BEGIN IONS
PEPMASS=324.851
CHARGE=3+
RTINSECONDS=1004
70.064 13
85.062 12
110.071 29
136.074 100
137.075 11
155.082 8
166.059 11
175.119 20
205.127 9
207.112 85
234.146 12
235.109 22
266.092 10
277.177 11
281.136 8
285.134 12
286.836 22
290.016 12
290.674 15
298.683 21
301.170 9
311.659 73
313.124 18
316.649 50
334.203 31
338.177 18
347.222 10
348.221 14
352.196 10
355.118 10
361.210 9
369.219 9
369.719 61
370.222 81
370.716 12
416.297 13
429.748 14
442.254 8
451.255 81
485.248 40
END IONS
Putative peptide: AYAAHLK[+43.0058]R - very weak, 35%
Measured neutral mass: 971.531 Da
Peak labels: Y immonium at 136.074 | a2 at 207.112 | y7^2+ at 451.255 | y6^2+ at 369.719 | y5^2+ at 334.203 | H immonium at 110.071 | b2 at 235.109 | y4^2+ at 298.683 | y1 at 175.119 | Y immonium iso1 at 137.075 | y7^3+ at 301.170 | y6-NH3^2+ at 361.210

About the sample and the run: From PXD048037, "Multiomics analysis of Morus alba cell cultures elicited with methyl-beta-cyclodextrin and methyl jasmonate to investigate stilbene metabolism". Origin (species): Morus alba. Recorded for this sample: material: suspension culture cells; extract: total protein, phenol extraction, tryptic digest. The digest was prepared with trypsin. Recorded with CID fragmentation (instrument: 6550 iFunnel Q-TOF LC/MS).